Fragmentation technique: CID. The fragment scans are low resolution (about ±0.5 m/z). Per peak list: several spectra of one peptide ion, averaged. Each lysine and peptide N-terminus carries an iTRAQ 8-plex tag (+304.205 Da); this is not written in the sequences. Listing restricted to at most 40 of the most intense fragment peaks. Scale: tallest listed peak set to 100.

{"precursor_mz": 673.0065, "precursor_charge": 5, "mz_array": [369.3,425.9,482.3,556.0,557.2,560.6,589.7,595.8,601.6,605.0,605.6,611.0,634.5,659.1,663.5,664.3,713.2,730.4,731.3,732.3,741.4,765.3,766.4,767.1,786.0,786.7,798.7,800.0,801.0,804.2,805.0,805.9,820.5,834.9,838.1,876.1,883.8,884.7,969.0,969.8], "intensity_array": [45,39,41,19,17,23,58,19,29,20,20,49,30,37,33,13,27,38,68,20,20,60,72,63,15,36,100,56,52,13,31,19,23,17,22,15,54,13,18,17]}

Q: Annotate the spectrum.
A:
| m/z | ion |
|---|---|
| 730.4 | y6+ |
| 766.4 | y11++ |
| 834.9 | y12++ +H |
| 883.8 | y13++ +P |
| 589.7 | y13+++ |
| 969.0 | y15++ +GN |
| 369.3 | b1++ +K |
| 425.9 | b2++ +I |
| 482.3 | b3++ +I |
| 556.0 | b4++ +F |
| 663.5 | b6++ +TN |
| 713.2 | b7++ +V |
| 741.4 | b8++ +G |
| 798.7 | b9++ +N |
| 611.0 | b11+++ +PH |
| 838.1 | y20+++ or b10-H2O++ |

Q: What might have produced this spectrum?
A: KIIFTNVGNPHALGQKPLTFPR
P(correct): 0.99

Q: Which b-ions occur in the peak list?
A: b1, b2, b3, b4, b6, b7, b8, b9 and b11.

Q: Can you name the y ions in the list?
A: y6, y11, y12, y13 and y15.

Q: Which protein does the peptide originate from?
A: Glutamate--glyoxylate aminotransferase 1 (GGAT1, Q9LR30), residues 39 to 60; the same sequence is also encoded elsewhere (other genes: 1).